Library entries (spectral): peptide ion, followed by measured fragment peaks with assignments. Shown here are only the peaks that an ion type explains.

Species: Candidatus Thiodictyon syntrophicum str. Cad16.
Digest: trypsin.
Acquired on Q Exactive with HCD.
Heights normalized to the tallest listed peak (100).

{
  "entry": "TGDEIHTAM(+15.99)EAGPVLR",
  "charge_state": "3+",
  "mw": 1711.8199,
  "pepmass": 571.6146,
  "msms": [[131.081,26.0,"a_2"],[155.081,5.7,"internal-GP"],[159.076,38.0,"b_2"],[173.056,5.2,"internal-GD"],[175.119,11.7,"y_1"],[239.115,7.7,"internal-HT"],[245.077,7.3,"internal-DE"],[251.150,8.7,"internal-IH"],[256.091,6.6,"b_3-18"],[274.103,9.1,"b_3"],[302.098,8.2,"internal-GDE"],[368.665,7.3,"b_7-18(2+)"],[484.324,33.9,"y_4"],[541.346,100.0,"y_5"],[551.228,11.5,"b_10(2+)"],[599.303,8.9,"y_11(2+)"],[612.383,37.8,"y_6"],[741.423,29.5,"y_7"],[777.881,25.2,"y_14(2+)"],[806.396,9.4,"y_15(2+)"],[806.895,14.5,"y_15(2+) 13C"],[824.464,9.9,"y_8-64"],[895.503,10.0,"y_9-64"],[996.553,16.2,"y_10-64"]]
}
Match probability: 0.99

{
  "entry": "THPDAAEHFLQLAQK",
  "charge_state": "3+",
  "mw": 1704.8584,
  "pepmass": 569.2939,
  "msms": [[120.081,5.5,"imm. F"],[129.102,11.3,"y_1-18"],[130.086,8.8,"y_1-17"],[147.113,4.9,"y_1"],[213.087,8.8,"internal-PD"],[239.113,100.0,"b_2"],[258.144,27.0,"y_2-17"],[284.123,11.1,"internal-PDA"],[346.207,7.0,"y_3"],[355.160,6.5,"internal-PDAA"],[430.189,7.7,"b_8(2+)"],[459.290,7.4,"y_4"],[621.262,10.2,"internal-PDAAEH"],[628.343,8.8,"y_11(2+)"],[700.434,11.2,"y_6"],[722.314,7.6,"b_7"],[734.385,60.0,"y_13(2+)"],[847.506,9.2,"y_7"],[984.565,8.0,"y_8"]]
}
Match probability: 0.99

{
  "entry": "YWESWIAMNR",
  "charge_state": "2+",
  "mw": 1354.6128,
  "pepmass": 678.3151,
  "msms": [[136.075,33.6,"imm. Y"],[159.091,30.2,"imm. W"],[175.119,14.1,"y_1"],[289.162,15.3,"y_2"],[322.154,32.1,"a_2"],[491.237,34.2,"y_4"],[604.323,29.5,"y_5"],[877.430,100.0,"y_7"],[1006.475,97.2,"y_8"]]
}
Match probability: 0.99

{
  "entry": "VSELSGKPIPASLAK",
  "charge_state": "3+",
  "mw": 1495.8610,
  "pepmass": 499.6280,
  "msms": [[129.102,84.6,"y_1-18"],[130.087,9.7,"y_1-17"],[147.113,8.4,"y_1"],[159.113,9.7,"a_2"],[169.097,14.6,"b_2-18"],[218.150,12.3,"y_2"],[245.155,8.4,"y_5(2+)"],[256.129,12.3,"internal-PAS"],[273.155,12.0,"internal-SGK"],[330.165,9.6,"internal-SEL"],[418.266,9.5,"y_4"],[462.798,12.5,"y_9(2+)"],[586.357,100.0,"y_6"],[796.493,91.1,"y_8"]]
}
Match probability: 0.99

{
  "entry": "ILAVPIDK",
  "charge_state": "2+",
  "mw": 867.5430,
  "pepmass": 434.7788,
  "msms": [[129.102,2.1,"y_1-18"],[130.086,1.2,"y_1-17"],[147.113,2.6,"y_1"],[157.133,1.1,"internal-LA-28"],[183.149,7.5,"internal-PI-28"],[185.128,2.1,"internal-LA"],[199.180,47.8,"a_2"],[211.144,2.8,"internal-PI"],[227.175,19.2,"b_2"],[244.129,2.1,"y_2-18"],[262.139,26.1,"y_2"],[268.165,5.1,"internal-AVP"],[298.212,6.2,"b_3"],[326.170,19.7,"internal-PID"],[375.223,4.6,"y_3"],[454.266,7.3,"y_4-18"],[472.276,100.0,"y_4"],[571.344,7.1,"y_5"],[642.382,38.3,"y_6"],[755.465,15.1,"y_7"]]
}
Match probability: 0.99